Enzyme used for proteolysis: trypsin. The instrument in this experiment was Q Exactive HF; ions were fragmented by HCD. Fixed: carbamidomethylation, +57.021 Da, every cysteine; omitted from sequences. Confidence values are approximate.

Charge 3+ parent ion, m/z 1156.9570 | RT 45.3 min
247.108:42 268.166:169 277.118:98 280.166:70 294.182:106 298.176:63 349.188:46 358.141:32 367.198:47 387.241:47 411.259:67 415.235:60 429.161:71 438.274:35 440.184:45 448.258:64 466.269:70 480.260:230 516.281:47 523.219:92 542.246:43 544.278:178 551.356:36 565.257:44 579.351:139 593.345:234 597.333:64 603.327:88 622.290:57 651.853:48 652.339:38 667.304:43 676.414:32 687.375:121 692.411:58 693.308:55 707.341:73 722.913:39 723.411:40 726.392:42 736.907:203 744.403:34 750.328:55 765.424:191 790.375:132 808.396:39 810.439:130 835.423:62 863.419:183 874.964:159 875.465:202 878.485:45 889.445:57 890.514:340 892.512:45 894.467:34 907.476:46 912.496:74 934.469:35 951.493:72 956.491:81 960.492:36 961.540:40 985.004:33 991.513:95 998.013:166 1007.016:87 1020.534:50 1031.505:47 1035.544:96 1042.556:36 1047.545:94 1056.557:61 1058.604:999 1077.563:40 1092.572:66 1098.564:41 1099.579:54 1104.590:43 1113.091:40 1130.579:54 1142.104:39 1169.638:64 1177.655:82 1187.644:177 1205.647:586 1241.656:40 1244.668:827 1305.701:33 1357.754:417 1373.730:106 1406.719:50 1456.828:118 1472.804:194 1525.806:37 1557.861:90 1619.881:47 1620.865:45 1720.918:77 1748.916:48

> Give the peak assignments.
268.17  internal GLP
277.12  internal FE
280.17  internal PTV-H2O
294.18  y2
298.18  internal PTV
367.20  internal PAPT
411.26  internal PTVL
415.24  internal PAVF
440.18  internal FEY
466.27  internal PAPTV
480.26  y3
544.28  internal PAVFE
565.26  internal PVHCA
579.35  internal PAPTVL
593.35  y4
603.33  b11^2
651.85  b12^2
676.41  b6
687.38  b13^2
692.41  y5
707.34  internal PAVFEY
736.91  b14^2
744.40  internal PTVLWF
810.44  b15^2
874.96  b16^2
875.47  b16^2 M+1
890.51  y7
907.48  b8
956.49  b17^2
998.01  b18-H2O^2
1007.02  b18^2
1035.54  b9
1047.55  b19-H2O^2
1056.56  b19^2
1058.60  y9
1092.57  b10
1104.59  b20-NH3^2
1113.09  b20^2
1169.64  y10-H2O
1177.66  a11
1187.64  y10
1205.65  b11
1244.67  y11
1357.75  y12
1373.73  b13
1456.83  y13
1472.80  b14
1557.86  y14
1619.88  b15
1720.92  y15
1748.92  b16

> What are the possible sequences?
TLKPVHCAQGLPAVFEYTVLGEPAPTVLWFK
Reliability: very strong